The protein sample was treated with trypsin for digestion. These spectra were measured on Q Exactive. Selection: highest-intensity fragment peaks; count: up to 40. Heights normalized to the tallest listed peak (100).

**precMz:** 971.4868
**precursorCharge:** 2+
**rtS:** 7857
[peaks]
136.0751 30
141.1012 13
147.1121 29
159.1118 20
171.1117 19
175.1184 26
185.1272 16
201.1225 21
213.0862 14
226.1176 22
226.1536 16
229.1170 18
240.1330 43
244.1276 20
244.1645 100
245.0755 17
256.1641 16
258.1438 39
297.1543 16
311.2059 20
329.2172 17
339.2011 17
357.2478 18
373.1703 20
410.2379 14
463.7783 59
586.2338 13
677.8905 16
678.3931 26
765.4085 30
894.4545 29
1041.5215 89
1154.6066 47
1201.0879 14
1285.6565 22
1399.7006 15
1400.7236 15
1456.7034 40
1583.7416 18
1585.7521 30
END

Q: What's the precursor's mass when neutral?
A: 1940.959 Da, obtained as 2 × (m/z − 1.00728).

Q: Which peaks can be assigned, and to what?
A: 147.1121 y1 +K, 244.1645 y2 +P, 357.2478 y3 +L, 765.4085 y7, 894.4545 y8 +E, 1041.5215 y9 +F, 1154.6066 y10 +I, 1285.6565 y11 +M, 1399.7006 y12 +N, 1456.7034 y13 +G, 1585.7521 y14 +E, 171.1117 b2 +IG, 258.1438 b3 +S, 226.1536 y2-H2O, 240.1330 b3-H2O, 339.2011 b4-H2O, 201.1225 internal VE-CO, 226.1176 internal GSV-H2O, 229.1170 internal VE, 244.1276 internal GSV, 373.1703 internal GSVE, 136.0751 immonium Y

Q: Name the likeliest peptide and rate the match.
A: IGSVEGNMIFEGTSYLPK
Chance of being right: 0.99

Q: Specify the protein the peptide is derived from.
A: Apolipoprotein B-100-like (LOC115574656, A0A671W857), residues 611 to 628 (other genes whose proteins hold it: 1).

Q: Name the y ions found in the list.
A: y1, y2, y3, y7, y8, y9, y10, y11, y12, y13 and y14.

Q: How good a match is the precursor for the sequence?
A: Theoretical m/z = 971.4850, thus error = +1.9 ppm.